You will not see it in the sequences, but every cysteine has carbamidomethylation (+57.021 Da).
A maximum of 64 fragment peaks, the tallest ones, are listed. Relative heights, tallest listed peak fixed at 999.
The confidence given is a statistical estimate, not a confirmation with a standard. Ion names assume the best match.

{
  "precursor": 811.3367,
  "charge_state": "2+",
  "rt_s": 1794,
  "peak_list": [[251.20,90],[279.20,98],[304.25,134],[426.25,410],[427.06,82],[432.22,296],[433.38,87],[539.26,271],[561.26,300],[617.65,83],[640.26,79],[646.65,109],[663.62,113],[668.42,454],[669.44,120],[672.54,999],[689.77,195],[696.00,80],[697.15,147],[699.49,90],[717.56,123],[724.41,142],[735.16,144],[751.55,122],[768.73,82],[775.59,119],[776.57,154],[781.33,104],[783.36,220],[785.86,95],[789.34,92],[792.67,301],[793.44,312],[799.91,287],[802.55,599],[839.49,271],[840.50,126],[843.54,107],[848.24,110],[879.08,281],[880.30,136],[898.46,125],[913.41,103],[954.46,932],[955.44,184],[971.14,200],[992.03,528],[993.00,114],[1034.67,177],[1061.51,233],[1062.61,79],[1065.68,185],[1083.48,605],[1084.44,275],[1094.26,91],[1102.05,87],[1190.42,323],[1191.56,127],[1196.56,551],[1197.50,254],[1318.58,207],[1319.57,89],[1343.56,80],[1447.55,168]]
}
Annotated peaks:
m/z 304.25: y2 +ER
m/z 432.22: y3 +Q
m/z 561.26: y4 +E
m/z 724.41: y5 +Y
m/z 839.49: y6 +D
m/z 954.46: y7 +D
m/z 1083.48: y8 +E
m/z 1196.56: y9 +L
m/z 1343.56: y10 +F
m/z 672.54: y10++
m/z 279.20: b2 +DY
m/z 426.25: b3 +F
m/z 539.26: b4 +L
m/z 668.42: b5 +E
m/z 783.36: b6 +D
m/z 898.46: b7 +D
m/z 1061.51: b8 +Y
m/z 1190.42: b9 +E
m/z 1318.58: b10 +Q
m/z 1447.55: b11 +E
m/z 251.20: a2
m/z 640.26: a5
m/z 802.55: precursor-H2O++
m/z 427.06: b3 M+1
m/z 433.38: y3 M+1
m/z 669.44: b5 M+1
m/z 840.50: y6 M+1
m/z 955.44: y7 M+1
m/z 1062.61: b8 M+1
m/z 1084.44: y8 M+1
m/z 1191.56: b9 M+1
m/z 1197.50: y9 M+1
m/z 1319.57: b10 M+1
Peptide: DYFLEDDYEQER, 0.99
Backbone bonds with an ion: 10 of 11
Species: Eubacterium limosum
Stretches of unproven order: D1-Y2

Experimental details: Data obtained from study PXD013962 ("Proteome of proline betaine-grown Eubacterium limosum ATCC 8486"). The specimen is from Eubacterium limosum. The peptides come from proteins digested with trypsin. Instrument | Orbitrap Fusion. Fragment m/z values are accurate only to about 0.5.